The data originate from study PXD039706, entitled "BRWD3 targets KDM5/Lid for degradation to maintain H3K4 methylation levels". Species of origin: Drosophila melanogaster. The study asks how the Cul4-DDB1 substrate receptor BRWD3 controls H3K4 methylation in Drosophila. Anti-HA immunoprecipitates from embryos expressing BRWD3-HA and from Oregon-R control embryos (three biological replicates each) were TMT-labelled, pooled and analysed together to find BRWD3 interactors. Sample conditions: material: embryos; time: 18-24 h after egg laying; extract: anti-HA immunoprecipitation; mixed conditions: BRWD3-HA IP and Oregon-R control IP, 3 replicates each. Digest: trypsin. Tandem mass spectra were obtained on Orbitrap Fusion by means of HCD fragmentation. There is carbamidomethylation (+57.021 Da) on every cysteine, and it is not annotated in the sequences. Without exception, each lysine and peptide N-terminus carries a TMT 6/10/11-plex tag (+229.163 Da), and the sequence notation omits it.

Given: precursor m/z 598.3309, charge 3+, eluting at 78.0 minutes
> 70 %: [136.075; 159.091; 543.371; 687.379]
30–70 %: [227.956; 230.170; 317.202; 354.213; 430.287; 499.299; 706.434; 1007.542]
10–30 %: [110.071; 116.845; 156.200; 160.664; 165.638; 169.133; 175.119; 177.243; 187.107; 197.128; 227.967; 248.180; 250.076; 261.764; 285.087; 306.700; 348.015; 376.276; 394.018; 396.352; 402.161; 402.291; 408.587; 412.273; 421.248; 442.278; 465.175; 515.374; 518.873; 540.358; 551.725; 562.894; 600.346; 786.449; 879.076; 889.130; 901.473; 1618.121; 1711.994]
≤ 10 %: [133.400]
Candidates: {"SIIYWDVSTGAPVR": "secure"}
PTMs: only the fixed ones
Chemical formula: C80[13C]4H130N19[15N]O23
Calculated monoisotopic mass: 1791.9722 Da
Mass error: -0.8 ppm
Explained intensity: 69%
Bond coverage: 11 of 13
Protein match: WD repeat domain-containing protein 83 (MET30, Q9VJL9)
Position in protein: 82-95
Protein's organism: Drosophila melanogaster
Neutral mass: 1791.971 Da
Peak annotations: 136.075 -> imm. Y | 159.091 -> imm. W | 169.133 -> int(PV-CO) | 175.119 -> y1+ | 187.107 -> int(VS) | 197.128 -> int(PV) | 230.170 -> whole tag | 317.202 -> b1+ | 354.213 -> y3-NH3+ | 402.291 -> a2+ | 412.273 -> b2-H2O+ | 430.287 -> b2+ | 442.278 -> y4+ | 465.175 -> int(YWD) | 499.299 -> y5+ | 515.374 -> a3+ | 543.371 -> b3+ | 600.346 -> y6+ | 687.379 -> y7+ | 706.434 -> b4+ | 786.449 -> y8+ | 901.473 -> y9+ | 1007.542 -> b6+